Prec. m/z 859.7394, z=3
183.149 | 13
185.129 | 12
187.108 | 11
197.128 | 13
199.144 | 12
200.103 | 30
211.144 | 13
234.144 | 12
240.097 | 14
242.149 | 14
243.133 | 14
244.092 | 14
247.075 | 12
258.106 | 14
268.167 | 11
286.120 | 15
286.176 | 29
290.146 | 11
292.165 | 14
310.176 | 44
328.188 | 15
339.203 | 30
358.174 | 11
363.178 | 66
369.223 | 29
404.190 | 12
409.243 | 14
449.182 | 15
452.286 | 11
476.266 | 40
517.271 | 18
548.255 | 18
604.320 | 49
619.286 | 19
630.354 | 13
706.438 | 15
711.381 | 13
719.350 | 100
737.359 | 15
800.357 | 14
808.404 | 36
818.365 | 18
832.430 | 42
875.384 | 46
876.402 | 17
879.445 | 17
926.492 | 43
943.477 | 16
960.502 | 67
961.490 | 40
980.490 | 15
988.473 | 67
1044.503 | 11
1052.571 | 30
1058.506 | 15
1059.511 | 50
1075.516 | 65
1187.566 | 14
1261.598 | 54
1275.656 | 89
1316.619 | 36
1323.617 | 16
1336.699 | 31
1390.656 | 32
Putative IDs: {"YTEHSTVGLAQQ(deam)WDQLDQLGMR": "probable"}
Elemental formula: C111H169N31O38S; Theoretical neutral mass: 2576.1966 Da; Mass error: -0.1 ppm; Backbone bonds with an ion: 14 of 21; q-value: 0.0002; From protein: Spectrin alpha chain, non-erythrocytic 1 (Sptan1, P16546); Protein positions: 2282-2303
What each peak is: int(LA) = 185.129, int(AQ) = 200.103, int(QL) = 242.149, int(DQ) = 244.092, int(QQ(deam)) = 258.106, y3 = 363.178, y4 = 476.266, y5 = 604.320, y6 = 719.350, b7-H2O = 800.357, b7 = 818.365, y7 = 832.430, b8 = 875.384, y8-NH3 = 943.477, y8 = 960.502, y17++ = 980.490, b9 = 988.473, y9-NH3 = 1058.506, b10 = 1059.511, y9 = 1075.516, b11 = 1187.566, y10 = 1261.598, b12 = 1316.619, y11 = 1390.656

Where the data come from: Sample: Mus musculus. The study asks whether activated Gαo directly binds effector proteins in the brain. Gαo complexes were immunopurified from mouse brain lysates pretreated with GDP or GTPγS, with control IgG immunoprecipitations as negative controls, in triplicate, and analysed by LC-MS/MS to find proteins enriched with active Gαo. Sample conditions: material: whole brain lysate immunoprecipitate; treatment: anti-Gαo IP, GDP; dose: 100 µM nucleotide; extract: gel plug in-gel tryptic digest. Digestion of the proteins employed trypsin. The instrument was Q Exactive Plus, and the fragmentation method was HCD.